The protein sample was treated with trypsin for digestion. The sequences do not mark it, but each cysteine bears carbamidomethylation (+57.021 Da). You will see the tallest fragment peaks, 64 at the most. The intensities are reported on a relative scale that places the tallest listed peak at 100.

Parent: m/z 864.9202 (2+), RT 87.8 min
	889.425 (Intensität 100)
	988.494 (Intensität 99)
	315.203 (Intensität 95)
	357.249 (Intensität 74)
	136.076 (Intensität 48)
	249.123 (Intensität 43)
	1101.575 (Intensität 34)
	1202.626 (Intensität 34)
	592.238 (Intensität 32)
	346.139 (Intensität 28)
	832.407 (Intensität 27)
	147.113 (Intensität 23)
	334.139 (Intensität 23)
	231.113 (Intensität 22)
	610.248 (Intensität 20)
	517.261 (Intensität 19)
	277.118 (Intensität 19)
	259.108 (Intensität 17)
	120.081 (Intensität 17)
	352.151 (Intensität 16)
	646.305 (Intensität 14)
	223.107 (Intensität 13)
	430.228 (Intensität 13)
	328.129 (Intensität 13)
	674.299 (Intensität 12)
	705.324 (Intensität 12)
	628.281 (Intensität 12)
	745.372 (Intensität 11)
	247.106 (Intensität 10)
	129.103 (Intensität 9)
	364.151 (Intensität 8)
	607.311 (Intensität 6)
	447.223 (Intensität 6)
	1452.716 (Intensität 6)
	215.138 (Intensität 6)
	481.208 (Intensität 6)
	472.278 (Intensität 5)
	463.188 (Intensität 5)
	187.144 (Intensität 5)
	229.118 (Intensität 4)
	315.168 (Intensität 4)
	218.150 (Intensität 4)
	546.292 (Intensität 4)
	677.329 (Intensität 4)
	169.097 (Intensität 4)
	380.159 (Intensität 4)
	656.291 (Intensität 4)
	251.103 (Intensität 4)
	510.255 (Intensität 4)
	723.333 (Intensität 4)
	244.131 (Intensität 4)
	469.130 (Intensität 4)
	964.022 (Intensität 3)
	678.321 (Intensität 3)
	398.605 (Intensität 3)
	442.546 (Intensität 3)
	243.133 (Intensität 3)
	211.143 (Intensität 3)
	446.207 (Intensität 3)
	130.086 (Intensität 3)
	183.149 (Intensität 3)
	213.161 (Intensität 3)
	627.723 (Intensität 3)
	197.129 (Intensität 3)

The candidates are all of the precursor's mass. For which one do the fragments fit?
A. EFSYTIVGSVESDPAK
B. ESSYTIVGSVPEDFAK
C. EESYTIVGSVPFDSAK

A: EFSYTIVGSVESDPAK.

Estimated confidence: 0.99
Peak identities: 120.081 immonium F, 129.103 y1-H2O, 130.086 y1-NH3, 136.076 immonium Y, 147.113 y1, 169.097 PA internal, 187.144 TI-CO internal, 197.129 TI-H2O internal, 213.161 IV internal, 215.138 TI internal, 218.150 y2, 223.107 SY-CO internal, 229.118 VE internal, 244.131 VGS internal, 249.123 a2, 251.103 SY internal, 259.108 b2-H2O, 277.118 b2, 315.203 y3, 334.139 SYT-H2O internal, 346.139 b3-H2O, 352.151 SYT internal, 364.151 b3, 430.228 y4, 517.261 y5, 610.248 b5-H2O, 646.305 y6, 723.333 b6-H2O, 745.372 y7, 832.407 y8, 889.425 y9, 988.494 y10, 1101.575 y11, 1202.626 y12, 1452.716 y14